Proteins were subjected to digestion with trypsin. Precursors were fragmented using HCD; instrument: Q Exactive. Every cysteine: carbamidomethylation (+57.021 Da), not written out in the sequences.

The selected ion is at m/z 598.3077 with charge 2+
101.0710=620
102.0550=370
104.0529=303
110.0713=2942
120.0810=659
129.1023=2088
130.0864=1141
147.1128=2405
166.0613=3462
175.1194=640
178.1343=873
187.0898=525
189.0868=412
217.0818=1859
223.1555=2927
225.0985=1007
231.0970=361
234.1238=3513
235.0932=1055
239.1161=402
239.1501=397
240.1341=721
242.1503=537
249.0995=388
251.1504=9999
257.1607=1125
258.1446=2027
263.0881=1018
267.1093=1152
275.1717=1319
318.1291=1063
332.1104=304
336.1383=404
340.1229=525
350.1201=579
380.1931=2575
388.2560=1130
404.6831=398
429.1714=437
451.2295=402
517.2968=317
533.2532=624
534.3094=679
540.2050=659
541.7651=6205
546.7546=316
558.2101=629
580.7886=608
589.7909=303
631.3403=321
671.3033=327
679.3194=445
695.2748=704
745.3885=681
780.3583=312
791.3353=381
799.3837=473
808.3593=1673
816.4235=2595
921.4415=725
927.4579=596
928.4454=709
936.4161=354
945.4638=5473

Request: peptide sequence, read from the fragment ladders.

The 2+ precursor ion, m/z 598.3077, has neutral mass 1194.601 Da.

y ions, from the C-terminus, starting at water plus a proton (19.018):
y1 147.1128: +128.0950 = K
y2 275.1717: +128.0589 = Q
y3 388.2560: +113.0843 = L/I
y4 517.2968: +129.0408 = E
y5 631.3403: +114.0435 = N
y6 745.3885: +114.0482 = N
y7 816.4235: +71.0350 = A
y8 945.4638: +129.0403 = E
Gap between the last y ion and the whole peptide (MH+): 250.14 = a gap that may be H + L/I (this step gives no order)

b series, read from the N-terminus, beginning at a proton (1.007):
b2 251.1504: +250.1431 = a gap that may be H + L/I (this step gives no order)
b3 380.1931: +129.0427 = E
b4 451.2295: +71.0364 = A
b6 679.3194: +228.0899 = a gap that may be M + P, or N + N (this step gives no order)
b7 808.3593: +129.0399 = E
b8 921.4415: +113.0822 = L/I
Last b -> MH+ - H2O (whole peptide): 256.16 = a gap that may be K + Q (this step gives no order)

Reading, N- to C-terminus: <gap 250.1431>EANNELQK (unresolved stretches are given as masses). L = Leu or Ile.

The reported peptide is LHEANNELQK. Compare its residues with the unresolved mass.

250.1431 = LH (calculated 250.143)
The whole peptide comes to 1194.599 Da, against 1194.601 measured.

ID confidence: very high, 99%
Fragment annotation: 147.1128 = y_1; 275.1717 = y_2; 388.2560 = y_3; 517.2968 = y_4; 631.3403 = y_5; 745.3885 = y_6; 816.4235 = y_7; 945.4638 = y_8; 541.7651 = y_9^2; 251.1504 = b_2; 380.1931 = b_3; 451.2295 = b_4; 679.3194 = b_6; 808.3593 = b_7; 404.6831 = b_7^2; 921.4415 = b_8; 129.1023 = y_1-18; 130.0864 = y_1-17; 257.1607 = y_2-18; 258.1446 = y_2-17; 927.4579 = y_8-18; 928.4454 = y_8-17; 533.2532 = y_9-17^2; 791.3353 = b_7-17; 223.1555 = a_2; 589.7909 = precursor-17^2; 239.1161 = int. HE-28; 242.1503 = int. LQ; 249.0995 = int. HE-18; 267.1093 = int. HE; 429.1714 = int. EANN; 101.0710 = immonium Q; 102.0550 = immonium E; 110.0713 = immonium H